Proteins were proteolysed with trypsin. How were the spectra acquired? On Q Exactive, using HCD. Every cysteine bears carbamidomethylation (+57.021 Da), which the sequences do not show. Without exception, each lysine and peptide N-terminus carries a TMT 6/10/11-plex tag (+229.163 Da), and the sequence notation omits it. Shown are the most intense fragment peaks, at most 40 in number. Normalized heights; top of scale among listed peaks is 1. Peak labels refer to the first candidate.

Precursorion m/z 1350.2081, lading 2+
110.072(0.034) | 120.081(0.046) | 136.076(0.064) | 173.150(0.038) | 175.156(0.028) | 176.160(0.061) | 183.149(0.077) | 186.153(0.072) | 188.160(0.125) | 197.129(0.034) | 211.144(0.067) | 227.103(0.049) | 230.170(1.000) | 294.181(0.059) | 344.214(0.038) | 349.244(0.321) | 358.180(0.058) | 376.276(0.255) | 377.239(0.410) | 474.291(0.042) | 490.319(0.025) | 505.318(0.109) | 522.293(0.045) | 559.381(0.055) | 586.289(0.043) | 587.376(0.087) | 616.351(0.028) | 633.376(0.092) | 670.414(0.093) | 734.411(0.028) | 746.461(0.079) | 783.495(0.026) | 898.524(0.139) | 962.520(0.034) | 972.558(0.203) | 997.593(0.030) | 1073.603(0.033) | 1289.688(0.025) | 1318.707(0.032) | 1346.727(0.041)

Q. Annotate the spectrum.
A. y1 376.276 | y2 505.318 | y3 633.376 | y4 746.461 | y6 972.558 | y7 1073.603 | y9 1346.727 | b1 377.239 | b2 474.291 | b3 587.376 | b4 734.411 | b6 962.520 | y3-NH3 616.351 | b4-CH4SO 670.414 | b5-CH4SO 783.495 | b6-CH4SO 898.524 | b7-CH4SO 997.593 | a1 349.244 | a3 559.381 | PL-CO internal 183.149 | PL internal 211.144 | PE internal 227.103 | PLM(ox) internal 358.180 | PLM(ox)LD internal 586.289 | immonium F 120.081 | immonium Y 136.076 | intact tag 230.170

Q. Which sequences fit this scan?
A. {"FPLM(ox)LDVYELCTPELQEK": "99%"}